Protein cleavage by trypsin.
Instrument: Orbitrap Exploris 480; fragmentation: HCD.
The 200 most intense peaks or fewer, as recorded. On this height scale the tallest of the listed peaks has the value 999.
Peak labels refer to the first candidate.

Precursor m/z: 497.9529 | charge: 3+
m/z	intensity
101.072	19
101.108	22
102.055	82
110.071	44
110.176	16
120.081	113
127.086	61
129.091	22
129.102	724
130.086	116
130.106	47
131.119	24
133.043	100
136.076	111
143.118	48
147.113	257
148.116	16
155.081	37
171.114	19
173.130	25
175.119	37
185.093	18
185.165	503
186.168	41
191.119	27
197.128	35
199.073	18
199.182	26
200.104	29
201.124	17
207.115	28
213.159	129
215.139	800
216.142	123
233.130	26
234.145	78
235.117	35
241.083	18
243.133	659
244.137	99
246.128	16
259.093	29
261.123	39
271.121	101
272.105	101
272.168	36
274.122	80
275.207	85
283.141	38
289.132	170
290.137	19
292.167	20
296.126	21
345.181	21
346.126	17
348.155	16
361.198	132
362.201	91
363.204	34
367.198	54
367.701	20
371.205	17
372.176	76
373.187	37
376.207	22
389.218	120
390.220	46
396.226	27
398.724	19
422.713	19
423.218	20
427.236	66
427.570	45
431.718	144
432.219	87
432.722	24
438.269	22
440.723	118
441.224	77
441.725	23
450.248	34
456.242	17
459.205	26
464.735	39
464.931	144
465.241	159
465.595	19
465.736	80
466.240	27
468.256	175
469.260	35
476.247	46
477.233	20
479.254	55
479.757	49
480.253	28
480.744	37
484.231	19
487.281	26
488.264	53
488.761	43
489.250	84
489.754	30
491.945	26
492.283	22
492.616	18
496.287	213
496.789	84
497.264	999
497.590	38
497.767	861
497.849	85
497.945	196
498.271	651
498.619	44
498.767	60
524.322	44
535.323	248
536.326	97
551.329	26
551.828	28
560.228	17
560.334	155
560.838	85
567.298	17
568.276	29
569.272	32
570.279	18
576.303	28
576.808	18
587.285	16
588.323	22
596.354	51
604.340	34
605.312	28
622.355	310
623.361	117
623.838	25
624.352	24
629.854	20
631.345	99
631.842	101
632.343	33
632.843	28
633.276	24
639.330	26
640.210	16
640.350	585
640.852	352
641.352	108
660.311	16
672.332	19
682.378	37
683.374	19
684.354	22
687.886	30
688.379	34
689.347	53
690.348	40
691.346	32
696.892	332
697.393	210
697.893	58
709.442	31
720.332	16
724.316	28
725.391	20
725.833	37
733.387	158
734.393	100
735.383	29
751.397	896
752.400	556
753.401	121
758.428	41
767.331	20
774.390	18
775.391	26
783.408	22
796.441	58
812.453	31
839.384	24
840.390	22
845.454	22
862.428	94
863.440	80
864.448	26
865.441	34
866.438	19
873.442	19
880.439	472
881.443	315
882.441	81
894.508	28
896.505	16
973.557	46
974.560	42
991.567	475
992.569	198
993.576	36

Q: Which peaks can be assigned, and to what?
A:
y1 +K	147.113
y2 +S	234.145
y3 +H	371.205
y4 +P	468.256
y5 +K	596.354
y6 +I	709.442
y8 +GQ	894.508
y9 +P	991.567
y9++	496.287
y10++ +K	560.334
y11++ +C[Carbamidomethyl]	640.350
y11+++	427.236
y12++ +L	696.892
y12+++	464.931
b2 +VL	213.159
b3 +C[Carbamidomethyl]	373.187
b8	896.505
b11++ +KPH	629.854
y1-H2O	129.102
y1-NH3	130.086
y4-H2O	450.248
y9-H2O	973.557
y9-H2O++	487.281
y10-H2O++	551.329
y11-H2O++	631.345
y11-NH3++	631.842
y12-H2O++	687.886
y12-NH3++	688.379
a2	185.165
prec-H2O+++	491.945
int. PGQ	283.141
int. PGQI	396.226
int. PGQIK	524.322
Q immonium	101.072
K immonium	101.108
H immonium	110.071
C(cam) immonium	133.043
y1-H2O M+1	130.106
y1 M+1	148.116
a2 M+1	186.168
y11+++ M+1	427.570
y4 M+1	469.260
prec-H2O+++ M+1	492.283
prec-H2O+++ M+2	492.616
y9++ M+1	496.789
y10-H2O++ M+1	551.828
y10++ M+1	560.838
y11-NH3++ M+1	632.343
y11-NH3++ M+2	632.843
y11++ M+1	640.852
y11++ M+2	641.352
y12++ M+1	697.393
y12++ M+2	697.893
y9-H2O M+1	974.560
y9 M+1	992.569
y9 M+2	993.576

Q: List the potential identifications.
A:
1) VLC[Carbamidomethyl]KPGQIKPHSK (almost certain)